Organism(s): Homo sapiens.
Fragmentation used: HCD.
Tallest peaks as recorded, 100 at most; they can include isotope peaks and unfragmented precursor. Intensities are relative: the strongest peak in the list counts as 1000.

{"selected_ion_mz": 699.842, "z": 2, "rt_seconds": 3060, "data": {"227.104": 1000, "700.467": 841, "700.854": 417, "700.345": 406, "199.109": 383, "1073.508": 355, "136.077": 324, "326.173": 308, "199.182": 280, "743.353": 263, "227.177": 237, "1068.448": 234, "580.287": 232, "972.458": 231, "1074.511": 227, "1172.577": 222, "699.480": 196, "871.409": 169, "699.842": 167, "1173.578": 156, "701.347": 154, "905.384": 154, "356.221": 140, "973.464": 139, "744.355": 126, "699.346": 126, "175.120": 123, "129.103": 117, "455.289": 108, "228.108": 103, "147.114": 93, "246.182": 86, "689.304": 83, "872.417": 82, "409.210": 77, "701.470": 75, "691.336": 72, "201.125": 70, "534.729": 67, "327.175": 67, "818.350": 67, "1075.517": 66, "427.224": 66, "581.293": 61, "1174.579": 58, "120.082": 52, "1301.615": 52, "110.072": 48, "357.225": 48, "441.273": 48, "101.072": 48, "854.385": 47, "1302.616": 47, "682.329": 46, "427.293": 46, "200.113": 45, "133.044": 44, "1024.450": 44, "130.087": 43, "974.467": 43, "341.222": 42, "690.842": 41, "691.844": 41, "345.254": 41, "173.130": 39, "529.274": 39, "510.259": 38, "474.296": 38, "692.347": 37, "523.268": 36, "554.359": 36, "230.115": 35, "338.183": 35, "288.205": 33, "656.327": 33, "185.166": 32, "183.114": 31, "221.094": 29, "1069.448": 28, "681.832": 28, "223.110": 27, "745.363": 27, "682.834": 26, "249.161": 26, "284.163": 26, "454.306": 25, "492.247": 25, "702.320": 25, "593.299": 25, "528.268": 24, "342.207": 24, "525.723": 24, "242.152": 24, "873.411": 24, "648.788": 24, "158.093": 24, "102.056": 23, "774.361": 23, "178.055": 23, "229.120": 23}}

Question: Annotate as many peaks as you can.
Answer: y1+ (175.120), y2+ (338.183), y4+ (523.268), y5+ (580.287), y6+ (743.353), y7+ (871.409), y8+ (972.458), y9+ (1073.508), y10+ (1172.577), y11+ (1301.615), b2+ (227.104), b3+ (326.173), b4+ (427.224), b5+ (528.268), b6+ (656.327), y1-NH3+ (158.093), y7-NH3+ (854.385), b4-H2O+ (409.210), b5-H2O+ (510.259), a2+ (199.109), p-H2O++ (690.842), p-NH3++ (691.336), p++ (699.842), int VT-CO (173.130), int VT-H2O (183.114), int VT (201.125), int YG (221.094), int EV (229.120), int TQ (230.115), imm Q (101.072), imm E (102.056), imm Y (136.077), a2+ isotope (200.113), b2+ isotope (228.108), b3+ isotope (327.175), y5+ isotope (581.293), p-NH3++ isotope (691.844), p-NH3++ 2nd isotope (692.347), y6+ isotope (744.355), y6+ 2nd isotope (745.363), y7+ isotope (872.417), y8+ isotope (973.464), y8+ 2nd isotope (974.467), y9+ isotope (1074.511), y9+ 2nd isotope (1075.517), y10+ isotope (1173.578), y10+ 2nd isotope (1174.579), y11+ isotope (1302.616)

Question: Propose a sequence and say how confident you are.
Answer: PEVTTQYGGQYR - 99%